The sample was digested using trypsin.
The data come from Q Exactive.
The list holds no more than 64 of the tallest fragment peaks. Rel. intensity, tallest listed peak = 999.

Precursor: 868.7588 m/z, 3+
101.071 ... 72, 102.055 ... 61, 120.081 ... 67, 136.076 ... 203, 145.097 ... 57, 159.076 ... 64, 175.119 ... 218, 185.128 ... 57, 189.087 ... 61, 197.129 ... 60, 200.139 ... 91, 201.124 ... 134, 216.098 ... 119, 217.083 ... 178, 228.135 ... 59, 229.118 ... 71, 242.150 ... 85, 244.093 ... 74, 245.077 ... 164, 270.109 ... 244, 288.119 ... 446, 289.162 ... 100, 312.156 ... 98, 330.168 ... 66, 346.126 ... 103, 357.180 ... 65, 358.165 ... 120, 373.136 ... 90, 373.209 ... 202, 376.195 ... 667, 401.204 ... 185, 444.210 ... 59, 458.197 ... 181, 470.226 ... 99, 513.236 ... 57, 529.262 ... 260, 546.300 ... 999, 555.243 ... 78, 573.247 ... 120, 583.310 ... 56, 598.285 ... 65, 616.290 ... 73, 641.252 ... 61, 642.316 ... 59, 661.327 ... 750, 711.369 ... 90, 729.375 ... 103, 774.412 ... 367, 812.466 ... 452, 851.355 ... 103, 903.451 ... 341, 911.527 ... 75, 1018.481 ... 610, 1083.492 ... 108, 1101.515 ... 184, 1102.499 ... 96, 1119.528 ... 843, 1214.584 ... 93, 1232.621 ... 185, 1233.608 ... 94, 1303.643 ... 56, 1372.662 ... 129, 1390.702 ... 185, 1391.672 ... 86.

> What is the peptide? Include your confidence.
1) ATDLQSIQDEISALTDEIDGISNR [confident, 99%]

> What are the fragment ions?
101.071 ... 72 [immonium Q], 102.055 ... 61 [immonium E], 120.081 ... 67 [?], 136.076 ... 203 [?], 145.097 ... 57 [a_2], 159.076 ... 64 [SA internal], 175.119 ... 218 [y_1], 185.128 ... 57 [AL internal], 189.087 ... 61 [TD-CO internal], 197.129 ... 60 [?], 200.139 ... 91 [?], 201.124 ... 134 [SI internal], 216.098 ... 119 [QS internal], 217.083 ... 178 [TD internal], 228.135 ... 59 [?], 229.118 ... 71 [DL internal], 242.150 ... 85 [LQ internal], 244.093 ... 74 [QD internal], 245.077 ... 164 [DE internal], 270.109 ... 244 [b_3-H2O], 288.119 ... 446 [b_3], 289.162 ... 100 [y_2], 312.156 ... 98 [TDL-H2O internal], 330.168 ... 66 [TDL internal], 346.126 ... 103 [TDE internal], 357.180 ... 65 [DLQ internal], 358.165 ... 120 [?], 373.136 ... 90 [QDE internal], 373.209 ... 202 [a_4], 376.195 ... 667 [y_3], 401.204 ... 185 [b_4], 444.210 ... 59 [DLQS internal], 458.197 ... 181 [?], 470.226 ... 99 [?], 513.236 ... 57 [?], 529.262 ... 260 [b_5], 546.300 ... 999 [y_5], 555.243 ... 78 [?], 573.247 ... 120 [?], 583.310 ... 56 [?], 598.285 ... 65 [b_6-H2O], 616.290 ... 73 [b_6], 641.252 ... 61 [?], 642.316 ... 59 [?], 661.327 ... 750 [y_6], 711.369 ... 90 [b_7-H2O], 729.375 ... 103 [b_7], 774.412 ... 367 [y_7], 812.466 ... 452 [?], 851.355 ... 103 [?], 903.451 ... 341 [y_8], 911.527 ... 75 [?], 1018.481 ... 610 [y_9], 1083.492 ... 108 [b_10-H2O], 1101.515 ... 184 [b_10], 1102.499 ... 96 [y_10-NH3], 1119.528 ... 843 [y_10], 1214.584 ... 93 [b_11], 1232.621 ... 185 [y_11], 1233.608 ... 94 [?], 1303.643 ... 56 [y_12], 1372.662 ... 129 [b_13], 1390.702 ... 185 [?], 1391.672 ... 86 [?].